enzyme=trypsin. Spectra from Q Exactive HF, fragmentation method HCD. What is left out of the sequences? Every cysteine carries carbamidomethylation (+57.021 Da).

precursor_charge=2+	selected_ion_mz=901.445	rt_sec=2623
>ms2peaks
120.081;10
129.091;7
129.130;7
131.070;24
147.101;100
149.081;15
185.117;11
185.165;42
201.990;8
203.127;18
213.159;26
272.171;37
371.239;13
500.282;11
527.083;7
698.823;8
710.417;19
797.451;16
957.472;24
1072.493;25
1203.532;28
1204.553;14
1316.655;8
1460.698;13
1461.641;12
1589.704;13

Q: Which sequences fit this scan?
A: IVESGLMDCSPIEVPR (99%)

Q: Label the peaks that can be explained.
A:
272.171 → y2
371.239 → y3
500.282 → y4
710.417 → y6
797.451 → y7
957.472 → y8
1072.493 → y9
1203.532 → y10
1316.655 → y11
1460.698 → y13
1589.704 → y14
213.159 → b2
185.165 → a2

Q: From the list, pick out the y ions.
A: y2, y3, y4, y6, y7, y8, y9, y10, y11, y13 and y14.

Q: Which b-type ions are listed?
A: b2.

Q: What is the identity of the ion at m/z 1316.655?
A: For m/z 1316.655, the assignment is y11: the last 11 residues (LMDCSPIEVPR), charge 1+.